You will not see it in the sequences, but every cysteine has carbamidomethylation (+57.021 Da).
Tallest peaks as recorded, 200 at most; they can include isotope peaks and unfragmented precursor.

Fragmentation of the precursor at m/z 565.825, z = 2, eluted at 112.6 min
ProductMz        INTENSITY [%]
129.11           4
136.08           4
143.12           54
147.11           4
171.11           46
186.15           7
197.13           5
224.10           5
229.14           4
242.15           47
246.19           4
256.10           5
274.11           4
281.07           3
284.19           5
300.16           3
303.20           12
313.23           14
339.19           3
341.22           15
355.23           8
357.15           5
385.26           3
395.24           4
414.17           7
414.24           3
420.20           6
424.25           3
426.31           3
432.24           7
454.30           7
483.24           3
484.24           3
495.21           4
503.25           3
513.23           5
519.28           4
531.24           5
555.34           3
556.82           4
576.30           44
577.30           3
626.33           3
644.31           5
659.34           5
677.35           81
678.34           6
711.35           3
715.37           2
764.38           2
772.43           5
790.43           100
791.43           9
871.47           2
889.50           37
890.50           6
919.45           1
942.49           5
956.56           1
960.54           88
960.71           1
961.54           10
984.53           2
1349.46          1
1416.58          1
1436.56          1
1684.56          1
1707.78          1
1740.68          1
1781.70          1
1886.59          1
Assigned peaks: y_1 +K 147.11, y_3 +GV 303.20, y_4 +E 432.24, y_5 +S 519.28, y_6 +G 576.30, y_7 +T 677.35, y_8 +L 790.43, y_9 +V 889.50, y_10 +A 960.54, b_2 +AV 171.11, b_3 +A 242.15, b_4 +V 341.22, b_5 +L 454.30, b_6 +T 555.34, b_11 984.53, y_4-H2O 414.24, y_7-H2O 659.34, y_8-H2O 772.43, a_2 143.12, a_5 426.31, precursor-H2O^2 556.82, GSE internal 274.11, AVL internal 284.19, y_6 13C 577.30, y_7 13C 678.34, y_8 13C 791.43, y_9 13C 890.50, y_10 13C 961.54
Proposed peptide: AVAVLTGSEGVK
Estimated probability: 99%
Also possible: none close
Modified residues: none
Intensity explained: 80%
Bonds covered: 9 of 11

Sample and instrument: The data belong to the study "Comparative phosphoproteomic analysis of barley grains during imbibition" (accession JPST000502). Experimental condition: organism: Hordeum vulgare; strain: Golden Promise; material: embryo; extract: phosphopeptide enrichment (HAMMOC, titania). The digesting enzyme was trypsin. Acquisition was done on TripleTOF 5600.